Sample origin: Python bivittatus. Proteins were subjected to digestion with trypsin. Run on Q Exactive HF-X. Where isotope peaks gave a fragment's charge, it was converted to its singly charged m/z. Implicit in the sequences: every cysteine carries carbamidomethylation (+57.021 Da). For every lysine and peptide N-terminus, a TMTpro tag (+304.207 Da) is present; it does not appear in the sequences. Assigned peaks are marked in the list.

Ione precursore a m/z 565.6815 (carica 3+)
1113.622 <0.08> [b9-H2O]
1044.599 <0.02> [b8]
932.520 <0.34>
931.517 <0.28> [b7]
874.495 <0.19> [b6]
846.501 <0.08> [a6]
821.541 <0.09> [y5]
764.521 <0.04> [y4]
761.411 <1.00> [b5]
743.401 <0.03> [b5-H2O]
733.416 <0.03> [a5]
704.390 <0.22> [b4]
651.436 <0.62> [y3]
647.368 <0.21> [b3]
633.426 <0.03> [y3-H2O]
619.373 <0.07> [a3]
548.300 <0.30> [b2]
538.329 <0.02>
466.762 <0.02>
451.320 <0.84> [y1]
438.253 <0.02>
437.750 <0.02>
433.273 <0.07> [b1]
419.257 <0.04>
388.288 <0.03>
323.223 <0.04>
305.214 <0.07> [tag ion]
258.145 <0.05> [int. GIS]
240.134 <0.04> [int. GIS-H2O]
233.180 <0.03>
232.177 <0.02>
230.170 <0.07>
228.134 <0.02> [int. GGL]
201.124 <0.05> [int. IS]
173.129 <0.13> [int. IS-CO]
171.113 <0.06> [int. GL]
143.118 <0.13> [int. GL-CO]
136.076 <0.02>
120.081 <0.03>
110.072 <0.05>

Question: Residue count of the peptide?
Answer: 11 residues long.

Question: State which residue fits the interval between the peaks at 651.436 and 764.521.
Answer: With a residue mass of 113.084, leucine or isoleucine (L/I) matches the gap of 113.085.

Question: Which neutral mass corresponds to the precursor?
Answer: 1694.023 Da; that is (m/z − 1.00728) times 3.

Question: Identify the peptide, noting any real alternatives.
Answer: QDVGGLGISIK
Chance of being right: 99%
Other possibilities: n/a

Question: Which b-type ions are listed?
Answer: b1, b2, b3, b4, b5, b6, b7 and b8.

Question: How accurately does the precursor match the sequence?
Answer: The error is +0.2 ppm relative to the theoretical m/z of 565.6814.

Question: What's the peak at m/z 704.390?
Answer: m/z 704.390 = b4; the first 4 residues (QDVG), charge 1+.